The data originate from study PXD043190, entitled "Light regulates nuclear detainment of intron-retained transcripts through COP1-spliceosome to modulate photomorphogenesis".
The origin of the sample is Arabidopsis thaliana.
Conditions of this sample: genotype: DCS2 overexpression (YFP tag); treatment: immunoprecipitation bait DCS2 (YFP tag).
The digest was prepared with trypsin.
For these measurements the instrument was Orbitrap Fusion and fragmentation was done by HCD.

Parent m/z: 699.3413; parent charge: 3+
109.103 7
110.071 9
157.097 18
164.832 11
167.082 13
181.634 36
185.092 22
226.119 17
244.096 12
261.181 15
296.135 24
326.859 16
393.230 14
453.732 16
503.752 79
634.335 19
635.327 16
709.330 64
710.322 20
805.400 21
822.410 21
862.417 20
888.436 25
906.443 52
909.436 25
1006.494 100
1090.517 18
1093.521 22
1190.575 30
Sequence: SAHPQIGNTPSPSINSDFAR (confidence 0.99)
Mods: none
Calculated monoisotopic mass: 2095.0083 Da
Matched intensity: 80%
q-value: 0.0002
Source protein: Uric acid degradation bifunctional protein TTL (TTL, Q9LVM5)
Measured neutral mass: 2095.002 Da
Specificity: one end was not made by the enzyme
Interpreted peaks: 393.23 y3, 709.33 y6, 822.41 y7, 909.44 y8, 1006.49 y9, 503.75 y9++, 1093.52 y10, 1190.58 y11, 296.14 b3, 634.34 b6, 805.40 b8, 906.44 b9, 453.73 b9++, 1090.52 b11, 888.44 b9-H2O, 157.10 internal PS-CO, 167.08 internal PS-H2O, 185.09 internal PS, 226.12 internal PQ, 110.07 immonium H